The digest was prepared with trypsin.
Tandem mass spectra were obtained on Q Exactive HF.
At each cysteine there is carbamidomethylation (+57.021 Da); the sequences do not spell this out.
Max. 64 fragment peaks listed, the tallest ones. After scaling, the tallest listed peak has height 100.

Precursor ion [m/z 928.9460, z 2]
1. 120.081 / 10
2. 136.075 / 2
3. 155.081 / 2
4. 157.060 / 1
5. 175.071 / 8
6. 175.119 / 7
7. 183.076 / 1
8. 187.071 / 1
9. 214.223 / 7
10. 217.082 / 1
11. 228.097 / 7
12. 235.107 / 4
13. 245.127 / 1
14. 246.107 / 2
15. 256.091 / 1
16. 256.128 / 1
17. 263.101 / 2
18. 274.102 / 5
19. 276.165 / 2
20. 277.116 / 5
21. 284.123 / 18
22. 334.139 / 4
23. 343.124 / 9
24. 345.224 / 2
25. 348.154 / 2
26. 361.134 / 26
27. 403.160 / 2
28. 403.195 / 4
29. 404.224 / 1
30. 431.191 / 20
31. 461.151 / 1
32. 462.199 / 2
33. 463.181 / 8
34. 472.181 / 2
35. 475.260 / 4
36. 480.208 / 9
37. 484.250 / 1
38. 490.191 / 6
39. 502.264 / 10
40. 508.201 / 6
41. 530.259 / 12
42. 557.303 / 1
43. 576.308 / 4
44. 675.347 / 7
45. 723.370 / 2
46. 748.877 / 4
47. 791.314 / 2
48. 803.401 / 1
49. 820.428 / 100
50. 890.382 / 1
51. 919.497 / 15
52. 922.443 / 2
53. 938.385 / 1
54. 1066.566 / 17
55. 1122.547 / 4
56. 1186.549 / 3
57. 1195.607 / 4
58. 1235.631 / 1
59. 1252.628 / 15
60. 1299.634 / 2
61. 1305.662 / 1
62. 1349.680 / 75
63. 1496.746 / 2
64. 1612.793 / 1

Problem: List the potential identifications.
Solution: SSADFPGEFVPFTAQTR - 99%

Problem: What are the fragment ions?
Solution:
- 120.081: F immonium
- 155.081: internal-PG
- 157.060: b2-18
- 175.071: b2
- 175.119: y1
- 187.071: internal-AD
- 228.097: b3-18
- 235.107: internal-DF-28
- 245.127: internal-FP
- 246.107: b3
- 256.091: internal-SAD-18
- 263.101: internal-DF
- 274.102: internal-SAD
- 276.165: y2
- 277.116: internal-EF
- 284.123: internal-PGE
- 334.139: internal-ADF
- 343.124: b4-18
- 361.134: b4
- 404.224: y3
- 431.191: internal-ADFP
- 475.260: y4
- 480.208: a5
- 490.191: b5-18
- 508.201: b5
- 530.259: internal-PGEFV
- 576.308: y5
- 675.347: y12^2+
- 723.370: y6
- 748.877: y13^2+
- 791.314: b8
- 803.401: y7-17
- 820.428: y7
- 919.497: y8
- 938.385: b9
- 1066.566: y9
- 1195.607: y10
- 1252.628: y11
- 1349.680: y12
- 1496.746: y13
Likely also present: SEEDVLTYAM(ox)FPDIGR, charge 2, m/z 929.93; its peaks: b2 217.082, y3 345.224, b4 461.151, y5 557.303, y8 922.443, y10 1186.549, y11 1299.634